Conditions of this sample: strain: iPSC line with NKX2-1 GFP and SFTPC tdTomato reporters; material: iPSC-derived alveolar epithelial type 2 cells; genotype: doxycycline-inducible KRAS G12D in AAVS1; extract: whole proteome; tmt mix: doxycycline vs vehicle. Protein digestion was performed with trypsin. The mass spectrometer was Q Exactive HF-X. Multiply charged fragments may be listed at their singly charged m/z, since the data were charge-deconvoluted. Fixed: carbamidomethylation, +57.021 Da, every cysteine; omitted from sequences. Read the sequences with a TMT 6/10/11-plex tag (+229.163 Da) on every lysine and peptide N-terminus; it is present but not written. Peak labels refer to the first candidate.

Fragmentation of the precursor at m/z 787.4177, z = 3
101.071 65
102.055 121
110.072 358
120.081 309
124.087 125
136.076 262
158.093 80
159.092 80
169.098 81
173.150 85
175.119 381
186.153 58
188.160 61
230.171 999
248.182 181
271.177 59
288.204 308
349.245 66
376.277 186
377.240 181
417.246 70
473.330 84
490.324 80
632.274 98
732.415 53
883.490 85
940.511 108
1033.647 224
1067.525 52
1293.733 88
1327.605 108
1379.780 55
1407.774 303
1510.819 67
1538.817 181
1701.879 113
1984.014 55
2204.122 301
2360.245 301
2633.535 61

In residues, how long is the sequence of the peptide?
15 residues long.

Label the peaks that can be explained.
| m/z | ion |
|---|---|
| 102.055 | imm E |
| 120.081 | imm F |
| 136.076 | imm Y |
| 158.093 | y1-NH3 |
| 175.119 | y1 |
| 230.171 | tag ion |
| 271.177 | y2-NH3 |
| 288.204 | y2 |
| 349.245 | a1 |
| 377.240 | b1 |
| 417.246 | y3 |
| 490.324 | b2 |
| 1033.647 | b5 |
| 1067.525 | y8 |
| 1293.733 | b7 |
| 1327.605 | y10 |
| 1379.780 | a8 |
| 1407.774 | b8 |
| 1510.819 | a9 |
| 1538.817 | b9 |
| 1701.879 | b10 |
| 1984.014 | y14 |
| 2360.245 | precursor |

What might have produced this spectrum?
{"FIAKDMENMYIEELR": "very strong"}

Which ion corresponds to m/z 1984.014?
The m/z 1984.014 peak is y14, meaning the last 14 residues (IAKDMENMYIEELR), charge 1+.

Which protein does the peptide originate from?
Calcium-dependent secretion activator 2 (CADPS2, Q86UW7), residues 296 to 310.